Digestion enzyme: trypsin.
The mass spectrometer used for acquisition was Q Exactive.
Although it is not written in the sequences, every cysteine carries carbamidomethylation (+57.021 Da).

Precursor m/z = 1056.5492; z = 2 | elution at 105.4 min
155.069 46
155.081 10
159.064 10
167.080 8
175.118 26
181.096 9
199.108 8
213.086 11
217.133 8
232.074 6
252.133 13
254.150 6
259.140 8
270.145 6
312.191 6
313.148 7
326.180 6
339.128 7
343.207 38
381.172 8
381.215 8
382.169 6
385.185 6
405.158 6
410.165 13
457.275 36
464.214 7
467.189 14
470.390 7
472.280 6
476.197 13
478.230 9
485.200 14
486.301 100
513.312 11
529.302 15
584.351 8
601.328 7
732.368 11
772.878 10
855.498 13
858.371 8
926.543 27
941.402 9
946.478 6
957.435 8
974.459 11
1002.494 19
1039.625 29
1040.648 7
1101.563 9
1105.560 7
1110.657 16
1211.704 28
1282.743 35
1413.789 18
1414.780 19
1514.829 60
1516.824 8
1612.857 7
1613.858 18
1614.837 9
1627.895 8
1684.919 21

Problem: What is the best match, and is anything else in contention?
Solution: DGPSAGITMATAIASALAGIPAR
Est. probability: 0.90

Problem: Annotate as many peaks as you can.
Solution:
155.081 → int GP
175.118 → y(1)
313.148 → int GPSA
326.180 → y(3)-NH3
339.128 → b(4)-H2O
343.207 → y(3)
410.165 → b(5)-H2O
467.189 → b(6)-H2O
485.200 → b(6)
513.312 → y(5)
584.351 → y(6)
855.498 → y(9)
926.543 → y(10)
1039.625 → y(11)
1110.657 → y(12)
1211.704 → y(13)
1282.743 → y(14)
1413.789 → y(15)
1514.829 → y(16)
1627.895 → y(17)
1684.919 → y(18)

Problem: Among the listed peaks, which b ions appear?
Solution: b6.